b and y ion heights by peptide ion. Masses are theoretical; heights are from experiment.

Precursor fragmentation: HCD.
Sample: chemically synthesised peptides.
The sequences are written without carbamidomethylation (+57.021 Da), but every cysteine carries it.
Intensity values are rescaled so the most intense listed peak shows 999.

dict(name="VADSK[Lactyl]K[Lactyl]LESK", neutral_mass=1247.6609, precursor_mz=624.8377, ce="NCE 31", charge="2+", mzs=[147.113, 171.113, 234.145, 286.140, 363.187, 373.172, 387.206, 438.755, 476.271, 482.271, 539.785, 573.288, 575.304, 676.388, 876.504, 886.488, 963.536, 1078.563, 1149.600], intensities=[284, 778, 507, 194, 178, 125, 18, 32, 310, 176, 70, 39, 122, 487, 314, 13, 328, 999, 306], label=["y1", "b2", "y2", "b3", "y3", "b4", "b6++", "y6++", "y4", "y7++", "y8++", "b5", "y9++", "y5", "y6", "b7", "y7", "y8", "y9"])

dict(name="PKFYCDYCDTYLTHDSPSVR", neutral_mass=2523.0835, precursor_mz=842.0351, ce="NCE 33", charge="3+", mzs=[175.119, 274.187, 399.199, 449.723, 458.272, 506.265, 545.304, 587.796, 638.320, 660.331, 797.390, 898.438, 1011.522, 1174.585, 1275.633, 1390.660], intensities=[326, 44, 117, 81, 273, 65, 806, 58, 61, 430, 545, 999, 603, 328, 142, 116], label=["y1", "y2", "y7++", "y8++", "y4", "y9++", "y5", "y10++", "y11++", "y6", "y7", "y8", "y9", "y10", "y11", "y12"])

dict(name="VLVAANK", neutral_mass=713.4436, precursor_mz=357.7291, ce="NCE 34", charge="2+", mzs=[147.113, 213.160, 261.156, 403.230, 502.298, 615.382], intensities=[337, 225, 21, 409, 999, 402], label=["y1", "b2", "y2", "y4", "y5", "y6"])